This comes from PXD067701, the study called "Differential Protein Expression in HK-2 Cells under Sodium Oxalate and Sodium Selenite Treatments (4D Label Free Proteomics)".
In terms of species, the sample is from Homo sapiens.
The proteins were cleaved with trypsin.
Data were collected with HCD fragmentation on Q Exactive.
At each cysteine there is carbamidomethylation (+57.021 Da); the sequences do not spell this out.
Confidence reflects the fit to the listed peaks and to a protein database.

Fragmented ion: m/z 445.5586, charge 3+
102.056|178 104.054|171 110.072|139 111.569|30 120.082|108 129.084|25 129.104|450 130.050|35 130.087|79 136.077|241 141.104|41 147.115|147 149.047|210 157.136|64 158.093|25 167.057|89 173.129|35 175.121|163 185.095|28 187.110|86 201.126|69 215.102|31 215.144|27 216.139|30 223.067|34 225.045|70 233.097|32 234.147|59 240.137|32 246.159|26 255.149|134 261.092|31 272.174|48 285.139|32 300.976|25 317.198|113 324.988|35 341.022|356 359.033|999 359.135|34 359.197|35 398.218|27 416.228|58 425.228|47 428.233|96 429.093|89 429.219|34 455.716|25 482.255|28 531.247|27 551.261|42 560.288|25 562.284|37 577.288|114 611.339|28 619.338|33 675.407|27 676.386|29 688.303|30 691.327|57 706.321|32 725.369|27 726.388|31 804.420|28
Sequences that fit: {"SKEDAIEHFMK": "more likely than not, 80%"}
Explained peaks:
129.104: y1-H2O
102.056: immonium E
104.054: immonium M
147.115: y1
110.072: immonium H
120.082: immonium F
130.087: y1-NH3
691.327: y5
425.228: y3
551.261: y9-H2O 2+
562.284: y4
429.219: y7-H2O 2+
216.139: b2
804.420: y6
531.247: b5
455.716: b8 2+